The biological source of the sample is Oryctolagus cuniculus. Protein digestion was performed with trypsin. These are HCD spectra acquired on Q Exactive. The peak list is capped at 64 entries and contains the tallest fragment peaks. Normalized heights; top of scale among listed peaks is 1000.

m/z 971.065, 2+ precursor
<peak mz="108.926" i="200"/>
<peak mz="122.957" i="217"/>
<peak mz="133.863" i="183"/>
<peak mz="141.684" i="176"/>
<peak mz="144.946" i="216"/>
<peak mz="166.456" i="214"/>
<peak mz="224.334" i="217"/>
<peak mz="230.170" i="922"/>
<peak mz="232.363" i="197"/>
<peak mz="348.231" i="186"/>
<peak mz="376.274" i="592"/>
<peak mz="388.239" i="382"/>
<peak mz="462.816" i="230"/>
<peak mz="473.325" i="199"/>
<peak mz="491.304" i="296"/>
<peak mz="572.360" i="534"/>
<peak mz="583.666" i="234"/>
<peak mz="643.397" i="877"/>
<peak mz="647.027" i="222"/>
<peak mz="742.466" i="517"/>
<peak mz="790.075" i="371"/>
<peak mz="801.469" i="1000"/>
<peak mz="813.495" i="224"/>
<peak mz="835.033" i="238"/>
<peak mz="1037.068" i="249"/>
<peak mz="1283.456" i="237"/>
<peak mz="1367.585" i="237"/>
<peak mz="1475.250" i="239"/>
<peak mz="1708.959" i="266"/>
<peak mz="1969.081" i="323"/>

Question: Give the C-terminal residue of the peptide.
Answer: K = lysine.

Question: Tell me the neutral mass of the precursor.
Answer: By the relation M = (m/z − 1.00728) × 2, M is 1940.115 Da.

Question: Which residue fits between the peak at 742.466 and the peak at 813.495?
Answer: The gap equals 71.029 and corresponds to alanine (A), which has a residue mass of 71.037.

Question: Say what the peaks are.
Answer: 230.170 tag ion, 376.274 y1, 388.239 b2, 473.325 a3, 491.304 y2, 572.360 b4, 643.397 b5, 742.466 b6, 801.469 y5, 813.495 b7

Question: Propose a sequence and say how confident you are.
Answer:
#1 (tmt)-ASLAAVAQAQPNVDK(tmt): secure

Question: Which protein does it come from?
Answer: 2-oxoglutarate dehydrogenase complex component E1 (OGDH, G1SHI9), residues 102 to 116.

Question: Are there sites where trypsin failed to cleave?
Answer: No missed sites.

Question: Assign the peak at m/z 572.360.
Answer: m/z 572.360, ion b4, the first 4 residues (ASLA), charge 1+.

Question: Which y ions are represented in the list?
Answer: y1, y2 and y5.